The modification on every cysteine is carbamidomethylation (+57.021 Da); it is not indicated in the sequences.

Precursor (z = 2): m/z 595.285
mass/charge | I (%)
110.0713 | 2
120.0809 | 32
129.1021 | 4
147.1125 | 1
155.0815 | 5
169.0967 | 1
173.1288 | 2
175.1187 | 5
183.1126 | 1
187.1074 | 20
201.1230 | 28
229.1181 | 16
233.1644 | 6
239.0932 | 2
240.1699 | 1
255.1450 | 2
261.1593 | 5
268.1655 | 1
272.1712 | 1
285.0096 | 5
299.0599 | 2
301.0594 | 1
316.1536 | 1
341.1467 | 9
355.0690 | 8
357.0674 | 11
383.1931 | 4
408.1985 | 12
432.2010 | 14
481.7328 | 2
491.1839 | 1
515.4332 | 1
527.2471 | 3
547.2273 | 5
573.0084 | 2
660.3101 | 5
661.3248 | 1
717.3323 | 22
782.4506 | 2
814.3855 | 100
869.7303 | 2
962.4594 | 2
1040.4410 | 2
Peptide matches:
  DLFPGIDCPR, probability 99%
Modifications: only the fixed ones
Chemical formula: C52H80N14O16S
Theoretical neutral mass: 1188.5597 Da
Share of listed intensity explained: 72%
Bonds covered: 8 of 9
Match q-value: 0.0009
From protein: Dynein-1, subspecies f (Dhc98D, Q9VAV5)
Location: 2602-2611
Observed mass: 1188.555 Da
Residues whose order the peaks leave open: D1-L2
Identified fragments:
- y7, 814.3855
- F immonium, 120.0809
- a2, 201.1230
- y6, 717.3323
- b2, 229.1181
- y3, 432.2010
- int. LF-CO, 233.1644
- y5, 660.3101
- int. PG, 155.0815
- y4, 547.2273
- int. LF, 261.1593
- y1, 175.1187
- int. PGID, 383.1931
- y2-NH3, 255.1450
- y2, 272.1712
- int. PGI, 268.1655

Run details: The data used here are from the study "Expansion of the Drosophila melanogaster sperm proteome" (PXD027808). Organism(s): Drosophila melanogaster. The sample: strain: w1118; material: sperm from seminal vesicles; time: 7 days old; medium: cornmeal medium. Enzymatic digestion was performed using trypsin. Instrument for these spectra: Q Exactive.